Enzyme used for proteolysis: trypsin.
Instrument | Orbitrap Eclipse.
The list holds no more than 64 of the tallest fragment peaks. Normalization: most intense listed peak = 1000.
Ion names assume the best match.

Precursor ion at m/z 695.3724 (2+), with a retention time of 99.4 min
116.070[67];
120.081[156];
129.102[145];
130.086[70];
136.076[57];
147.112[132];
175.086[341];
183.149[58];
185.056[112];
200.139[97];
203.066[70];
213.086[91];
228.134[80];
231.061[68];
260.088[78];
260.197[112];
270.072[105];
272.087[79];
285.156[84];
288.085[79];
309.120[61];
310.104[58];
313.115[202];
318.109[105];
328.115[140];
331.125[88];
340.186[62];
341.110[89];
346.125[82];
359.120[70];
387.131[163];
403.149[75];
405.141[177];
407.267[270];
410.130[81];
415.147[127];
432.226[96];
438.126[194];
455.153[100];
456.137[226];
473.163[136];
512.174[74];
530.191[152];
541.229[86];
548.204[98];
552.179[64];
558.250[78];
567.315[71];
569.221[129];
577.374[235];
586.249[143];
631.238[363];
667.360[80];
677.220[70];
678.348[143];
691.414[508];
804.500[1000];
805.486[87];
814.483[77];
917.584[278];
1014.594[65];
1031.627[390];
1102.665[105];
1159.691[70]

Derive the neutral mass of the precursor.
1388.730 Da [(m/z − 1.00728) × 2].

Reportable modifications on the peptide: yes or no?
Affirmative: deamidation on N2.

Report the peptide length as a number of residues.
Residues: 13.

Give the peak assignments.
imm F = 120.081, y1-H2O = 129.102, y1-NH3 = 130.086, y1 = 147.112, internal-NI-CO = 200.139, a2 = 203.066, internal-NI = 228.134, b2 = 231.061, a3 = 260.088, y2 = 260.197, b3-H2O = 270.072, internal-ING = 285.156, b3 = 288.085, a4 = 331.125, b4-H2O = 341.110, b4 = 359.120, y3 = 407.267, internal-NGLF = 432.226, b5-H2O = 455.153, b5-NH3 = 456.137, b5 = 473.163, a6 = 558.250, b6-NH3 = 569.221, y5 = 577.374, b6 = 586.249, y6 = 691.414, y7 = 804.500, y8 = 917.584, y9-NH3 = 1014.594, y9 = 1031.627, y10 = 1102.665, y11 = 1159.691

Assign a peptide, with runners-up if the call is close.
DN(+0.98)GANIINGLFLK
Chance of being right: 0.98
Close rivals: nothing close